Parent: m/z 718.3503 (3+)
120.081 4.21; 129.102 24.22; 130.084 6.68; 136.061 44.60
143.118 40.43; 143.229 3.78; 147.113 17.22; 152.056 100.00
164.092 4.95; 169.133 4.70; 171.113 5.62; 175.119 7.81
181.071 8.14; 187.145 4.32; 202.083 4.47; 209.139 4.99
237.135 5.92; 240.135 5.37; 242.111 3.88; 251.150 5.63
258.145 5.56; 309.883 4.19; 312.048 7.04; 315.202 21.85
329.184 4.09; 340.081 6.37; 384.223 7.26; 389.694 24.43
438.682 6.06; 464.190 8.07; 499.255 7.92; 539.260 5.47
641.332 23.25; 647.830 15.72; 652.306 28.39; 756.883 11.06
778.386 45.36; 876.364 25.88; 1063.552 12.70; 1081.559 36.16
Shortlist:
1) GISATLHVTSNPVHAADS(+79.97)PAK, high, 99%
Modifications: phosphorylation on S18
Molecular formula: C89H146N27O33P
Calculated mass: 2152.0314 Da
Mass error: -1.1 ppm
Share of listed intensity explained: 59%
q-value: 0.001
Protein match: Nuclear factor related to kappa-B-binding protein (NFRKB, Q6P4R8)
Residues: 1005-1025
Species: Homo sapiens
Precursor neutral mass: 2152.029 Da
What each peak is: y1 147.113, y3 315.202, y8 876.364, y8^2+ 438.682, b2 171.113, b3 258.145, b4 329.184, b11 1081.559, y1-H2O 129.102, y1-NH3 130.084, y4-H3PO4 384.223, y4-H2O 464.190, y5-H3PO4 499.255, y7-H3PO4 641.332, y8-H3PO4 778.386, y8-H3PO4^2+ 389.694, y15-H3PO4^2+ 756.883, b3-H2O 240.135, b11-H2O 1063.552, a2 143.118, int(SN) 202.083, int(HV-CO) 209.139, int(HV) 237.135, int(LH) 251.150

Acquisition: Derived from Homo sapiens. The peptides come from proteins digested with trypsin. The instrument in this experiment was Q Exactive Plus.